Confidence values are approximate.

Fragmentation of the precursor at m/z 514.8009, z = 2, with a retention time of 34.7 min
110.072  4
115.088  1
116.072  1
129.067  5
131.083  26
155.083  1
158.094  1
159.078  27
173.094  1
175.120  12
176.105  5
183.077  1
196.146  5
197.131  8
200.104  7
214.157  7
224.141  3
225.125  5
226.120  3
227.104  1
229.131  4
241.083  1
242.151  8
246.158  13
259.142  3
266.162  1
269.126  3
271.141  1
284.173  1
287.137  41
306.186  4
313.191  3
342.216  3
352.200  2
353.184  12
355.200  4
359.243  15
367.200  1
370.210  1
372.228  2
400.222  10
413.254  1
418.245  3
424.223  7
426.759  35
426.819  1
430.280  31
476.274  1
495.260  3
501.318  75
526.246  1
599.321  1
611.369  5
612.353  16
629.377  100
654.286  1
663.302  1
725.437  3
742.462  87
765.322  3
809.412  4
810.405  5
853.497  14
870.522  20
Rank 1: SAQLQAALAR
Assignment confidence: 99%
Modifications: none; Molecular formula: C43H77N15O14; Calculated mass: 1027.5774 Da; Precursor mass error: +9.5 ppm; Explained intensity: 79%; Bonds covered: 8 of 9; Organism: Homo sapiens; Observed mass: 1027.587 Da
Fragment annotation: a(2) at 131.083 | y(1)-NH3 at 158.094 | b(2) at 159.078 | y(1) at 175.120 | int AQ at 200.104 | int QL-CO at 214.157 | y(2)-NH3 at 229.131 | int QL at 242.151 | y(2) at 246.158 | a(3) at 259.142 | b(3)-H2O at 269.126 | int QAA at 271.141 | b(3) at 287.137 | int AQL at 313.191 | y(3)-NH3 at 342.216 | y(3) at 359.243 | int QLQ at 370.210 | a(4) at 372.228 | b(4) at 400.222 | y(4)-NH3 at 413.254 | y(4) at 430.280 | y(5) at 501.318 | b(6) at 599.321 | y(6)-NH3 at 612.353 | y(6) at 629.377 | y(7)-NH3 at 725.437 | y(7) at 742.462 | y(8)-NH3 at 853.497 | y(8) at 870.522

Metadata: The sample was obtained from Homo sapiens. Fragmentation by HCD.